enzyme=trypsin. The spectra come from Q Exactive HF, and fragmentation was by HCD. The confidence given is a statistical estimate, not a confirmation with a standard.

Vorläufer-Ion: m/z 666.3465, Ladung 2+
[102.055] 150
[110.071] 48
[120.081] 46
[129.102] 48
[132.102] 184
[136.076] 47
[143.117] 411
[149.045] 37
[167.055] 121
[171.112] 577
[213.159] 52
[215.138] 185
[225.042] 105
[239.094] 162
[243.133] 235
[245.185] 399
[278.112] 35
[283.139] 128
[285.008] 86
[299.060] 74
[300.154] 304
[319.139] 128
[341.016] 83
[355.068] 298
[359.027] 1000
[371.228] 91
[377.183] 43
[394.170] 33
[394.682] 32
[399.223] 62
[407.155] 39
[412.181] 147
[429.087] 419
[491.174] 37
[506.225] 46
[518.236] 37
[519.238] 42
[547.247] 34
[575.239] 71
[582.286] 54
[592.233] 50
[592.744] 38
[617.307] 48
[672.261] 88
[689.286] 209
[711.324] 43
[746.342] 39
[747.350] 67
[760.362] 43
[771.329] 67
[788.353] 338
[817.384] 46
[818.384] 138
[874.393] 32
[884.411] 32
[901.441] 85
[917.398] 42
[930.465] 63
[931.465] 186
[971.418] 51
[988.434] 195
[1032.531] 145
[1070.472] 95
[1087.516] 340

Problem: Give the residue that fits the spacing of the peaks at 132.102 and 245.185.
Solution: Delta = 113.083; match: leucine or isoleucine (L/I) (residue mass 113.084).

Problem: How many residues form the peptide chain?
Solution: The peptide is 12 residues long.

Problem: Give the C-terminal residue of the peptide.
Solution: Leucine or isoleucine, symbol L/I.

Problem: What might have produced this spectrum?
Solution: GLEPGQEYNVLL
Assignment confidence: 0.99

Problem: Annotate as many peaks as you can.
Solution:
102.055	E immonium
132.102	y1
136.076	Y immonium
143.117	a2
171.112	b2
245.185	y2
283.139	int. PGQ
300.154	b3
377.183	int. YNV
407.155	int. EYN
412.181	int. EPGQ
506.225	int. EYNV
582.286	b6
689.286	int. PGQEYN
711.324	b7
874.393	b8
988.434	b9
1032.531	y9
1070.472	b10-NH3

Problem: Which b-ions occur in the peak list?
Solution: b2, b3, b6, b7, b8 and b9.

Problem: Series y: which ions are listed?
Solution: y1, y2 and y9.

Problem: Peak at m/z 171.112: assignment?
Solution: The peak at m/z 171.112 comes from b2, that is, the first 2 residues (GL), charge 1+.

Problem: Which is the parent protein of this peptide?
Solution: Tenascin (TNC, P24821), residues 1042 to 1053.